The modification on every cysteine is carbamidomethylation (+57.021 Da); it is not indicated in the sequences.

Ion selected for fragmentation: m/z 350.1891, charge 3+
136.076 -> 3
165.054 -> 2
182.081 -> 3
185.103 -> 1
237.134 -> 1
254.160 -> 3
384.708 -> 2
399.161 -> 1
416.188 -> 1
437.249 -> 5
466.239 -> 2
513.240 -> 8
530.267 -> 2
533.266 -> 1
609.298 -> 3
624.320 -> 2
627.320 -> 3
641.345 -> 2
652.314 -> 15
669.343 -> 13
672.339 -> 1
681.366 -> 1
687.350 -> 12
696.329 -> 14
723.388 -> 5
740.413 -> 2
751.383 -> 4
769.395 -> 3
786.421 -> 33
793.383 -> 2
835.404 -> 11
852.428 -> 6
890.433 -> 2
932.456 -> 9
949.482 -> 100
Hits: {"VPRSGDRVY": "near certain"}
Error: -0.6 ppm | Matched intensity: 66% | Residues the ladder does not order: G5-D6
Peaks accounted for: 182.081 y_1 +Y | 437.249 y_3 +RV | 609.298 y_5 +GD | 696.329 y_6 +S | 852.428 y_7 +R | 949.482 y_8 +P | 384.708 b_7 2+ | 835.404 y_7-NH3 | 932.456 y_8-NH3 | 466.239 y_8-H2O 2+ | 751.383 b_7-NH3 | 254.160 PR internal | 416.188 RSGD internal | 513.240 PRSGD internal | 669.343 PRSGDR internal | 136.076 imm. Y

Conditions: Sample conditions: organism: Homo sapiens infected with Mycobacterium bovis BCG; strain: THP-1; material: macrophage-like cells (PMA-differentiated); treatment: infection with BCG-GFP; extract: HLA class I-bound peptides (W6/32 immunoprecipitation); fraction: pooled odd HPLC fractions. Enzyme: none (no digestion step). Measurements were performed with Orbitrap Fusion Lumos as the instrument.